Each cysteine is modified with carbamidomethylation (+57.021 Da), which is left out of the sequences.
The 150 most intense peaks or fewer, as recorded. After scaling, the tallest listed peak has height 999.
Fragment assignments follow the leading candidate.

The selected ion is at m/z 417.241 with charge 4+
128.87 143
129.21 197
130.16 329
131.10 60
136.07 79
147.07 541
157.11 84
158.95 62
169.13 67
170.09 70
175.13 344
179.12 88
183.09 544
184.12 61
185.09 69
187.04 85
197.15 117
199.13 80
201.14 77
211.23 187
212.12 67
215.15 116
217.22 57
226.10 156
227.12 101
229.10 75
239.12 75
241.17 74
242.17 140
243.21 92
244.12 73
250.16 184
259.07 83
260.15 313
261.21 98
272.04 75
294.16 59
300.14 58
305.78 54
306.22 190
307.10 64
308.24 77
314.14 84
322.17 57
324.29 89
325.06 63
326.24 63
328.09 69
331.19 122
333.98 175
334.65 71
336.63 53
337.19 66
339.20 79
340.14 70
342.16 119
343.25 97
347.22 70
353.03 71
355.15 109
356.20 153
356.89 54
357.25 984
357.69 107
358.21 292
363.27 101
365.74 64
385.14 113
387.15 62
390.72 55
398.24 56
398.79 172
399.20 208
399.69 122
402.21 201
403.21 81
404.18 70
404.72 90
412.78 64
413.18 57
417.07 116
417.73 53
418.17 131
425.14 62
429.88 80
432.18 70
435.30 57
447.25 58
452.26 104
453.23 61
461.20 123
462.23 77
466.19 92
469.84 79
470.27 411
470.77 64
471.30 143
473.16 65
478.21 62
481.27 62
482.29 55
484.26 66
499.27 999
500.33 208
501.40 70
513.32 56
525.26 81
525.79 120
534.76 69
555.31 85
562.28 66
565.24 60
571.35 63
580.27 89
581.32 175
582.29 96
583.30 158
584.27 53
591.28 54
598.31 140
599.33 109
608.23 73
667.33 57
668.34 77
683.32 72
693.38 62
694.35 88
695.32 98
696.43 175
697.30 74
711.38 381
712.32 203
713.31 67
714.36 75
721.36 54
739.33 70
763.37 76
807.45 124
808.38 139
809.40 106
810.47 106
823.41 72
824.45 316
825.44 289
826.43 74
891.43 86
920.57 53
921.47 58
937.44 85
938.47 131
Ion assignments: y1 +K at 147.07, y2 +L at 260.15, y3 +P at 357.25, y4 +L at 470.27, y5 +E at 599.33, b2 +KP at 226.10, b5 +KED at 598.31, b6 +L at 711.38, b7 +L at 824.45, b8 +N at 938.47, y4-18 at 452.26, b4-17 at 466.19, b5-18 at 580.27, b6-18 at 693.38, b6-17 at 694.35, y2-18 or b4^2 at 242.17, y5-18 or b5-17 at 581.32, b6 isotope at 712.32
Best hit: KPKEDLLNEELPLK
How sure: near certain
Calculated monoisotopic mass: 1664.9349 Da
Cleavages seen: 10 of 13
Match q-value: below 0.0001
Protein: SSU ribosomal protein S1P (Tery_4663, Q10VU3)
Observed mass: 1664.935 Da
Stretches of unproven order: K1-P2, K3-D5

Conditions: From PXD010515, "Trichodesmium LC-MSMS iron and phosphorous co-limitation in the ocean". The sample was sourced from Trichodesmium erythraeum IMS101. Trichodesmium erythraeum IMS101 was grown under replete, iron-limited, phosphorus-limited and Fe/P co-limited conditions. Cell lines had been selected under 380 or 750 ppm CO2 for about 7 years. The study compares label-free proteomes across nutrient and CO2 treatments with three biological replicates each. Sample details: strain: IMS101. Proteins were cut into peptides with trypsin. Instrument | Orbitrap Fusion. Low-resolution MS/MS; allow 0.5 m/z on fragment masses.